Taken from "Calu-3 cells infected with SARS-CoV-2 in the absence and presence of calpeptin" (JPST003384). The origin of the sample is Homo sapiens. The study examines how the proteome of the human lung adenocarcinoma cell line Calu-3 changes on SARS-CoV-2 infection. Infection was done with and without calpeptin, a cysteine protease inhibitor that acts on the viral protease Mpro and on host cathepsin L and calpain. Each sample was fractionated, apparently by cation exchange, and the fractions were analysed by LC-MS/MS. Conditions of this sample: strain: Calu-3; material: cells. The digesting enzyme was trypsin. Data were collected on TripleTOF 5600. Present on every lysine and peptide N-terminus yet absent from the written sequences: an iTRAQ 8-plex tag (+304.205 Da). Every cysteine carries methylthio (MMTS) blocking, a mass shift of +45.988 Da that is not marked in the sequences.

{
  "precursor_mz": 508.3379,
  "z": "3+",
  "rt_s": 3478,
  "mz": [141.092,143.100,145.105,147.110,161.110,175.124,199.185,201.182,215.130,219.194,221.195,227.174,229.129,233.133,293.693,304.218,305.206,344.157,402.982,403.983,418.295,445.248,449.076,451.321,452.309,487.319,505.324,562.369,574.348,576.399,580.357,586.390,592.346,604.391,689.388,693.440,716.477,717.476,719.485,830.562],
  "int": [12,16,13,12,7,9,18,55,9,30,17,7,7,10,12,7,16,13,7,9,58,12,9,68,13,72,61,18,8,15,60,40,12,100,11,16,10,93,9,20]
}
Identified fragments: internal LL 227.174; b1 418.295; y1 451.321; b2-H2O 487.319; b2 505.324; a3 576.399; y2 580.357; b3-H2O 586.390; b3 604.391; y3 693.440; b4 717.476; b5 830.562
Proposed sequence: LSVLLLEK (99%)
Modifications: only the fixed ones; Monoisotopic mass: 1521.9955 Da; Share of listed intensity explained: 62%; Bonds covered: 7 of 7; Source protein: Triokinase/FMN cyclase (TKFC, Q3LXA3); Residues: 435-442; Order not shown by the fragments: none